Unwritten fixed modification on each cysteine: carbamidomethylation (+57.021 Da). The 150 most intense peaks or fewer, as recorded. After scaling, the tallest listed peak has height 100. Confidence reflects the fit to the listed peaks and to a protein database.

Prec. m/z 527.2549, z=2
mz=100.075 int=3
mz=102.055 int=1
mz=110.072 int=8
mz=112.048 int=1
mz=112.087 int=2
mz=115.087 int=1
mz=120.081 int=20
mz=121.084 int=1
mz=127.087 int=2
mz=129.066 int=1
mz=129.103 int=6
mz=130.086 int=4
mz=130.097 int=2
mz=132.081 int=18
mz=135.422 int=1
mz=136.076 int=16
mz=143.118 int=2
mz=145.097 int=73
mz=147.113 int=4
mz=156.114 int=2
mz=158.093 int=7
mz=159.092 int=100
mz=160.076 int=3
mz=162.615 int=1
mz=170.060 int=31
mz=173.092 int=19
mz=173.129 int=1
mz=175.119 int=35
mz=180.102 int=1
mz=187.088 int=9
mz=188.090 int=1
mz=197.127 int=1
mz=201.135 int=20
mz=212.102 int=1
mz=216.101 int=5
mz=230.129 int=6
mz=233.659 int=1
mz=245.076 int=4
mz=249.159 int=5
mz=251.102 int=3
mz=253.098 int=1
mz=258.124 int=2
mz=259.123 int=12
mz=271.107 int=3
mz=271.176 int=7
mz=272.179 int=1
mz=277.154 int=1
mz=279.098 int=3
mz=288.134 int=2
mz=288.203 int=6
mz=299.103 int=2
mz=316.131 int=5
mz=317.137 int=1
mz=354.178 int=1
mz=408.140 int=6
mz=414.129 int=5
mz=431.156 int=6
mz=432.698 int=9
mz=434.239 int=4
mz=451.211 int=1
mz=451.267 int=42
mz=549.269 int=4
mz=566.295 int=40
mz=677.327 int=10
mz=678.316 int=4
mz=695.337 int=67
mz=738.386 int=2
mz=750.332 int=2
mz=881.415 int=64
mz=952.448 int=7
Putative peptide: TAWEDYLR [secure]
Modifications: none
Backbone bonds with an ion: 7 of 7
Source protein: Oligoendopeptidase F (TPE_0617, S5ZYI4)
Measured neutral mass: 1052.495 Da
Order not shown by the fragments: none
Peak assignments: 102.055 = Imm-E | 112.087 = Imm-R-NH3 | 136.076 = Imm-Y | 145.097 = a2 | 158.093 = y1-NH3 | 159.092 = Imm-W | 173.092 = b2 | 175.119 = y1 | 230.129 = AW-CO internal | 245.076 = ED internal | 249.159 = YL-CO internal | 251.102 = DY-CO internal | 258.124 = AW internal | 271.176 = y2-NH3 | 272.179 = y2-NH3 13C | 277.154 = YL internal | 279.098 = DY internal | 288.134 = WE-CO internal | 288.203 = y2 | 316.131 = WE internal | 317.137 = WE internal 13C | 408.140 = EDY internal | 431.156 = WED internal | 432.698 = y6-NH3++ | 434.239 = y3-NH3 | 451.267 = y3 | 549.269 = y4-NH3 | 566.295 = y4 | 677.327 = y5-H2O | 678.316 = y5-NH3 | 695.337 = y5 | 881.415 = y6 | 952.448 = y7

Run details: The sample: organism: Treponema pedis; material: cell pellet. Protein cleavage by trypsin. Data acquired on Q Exactive.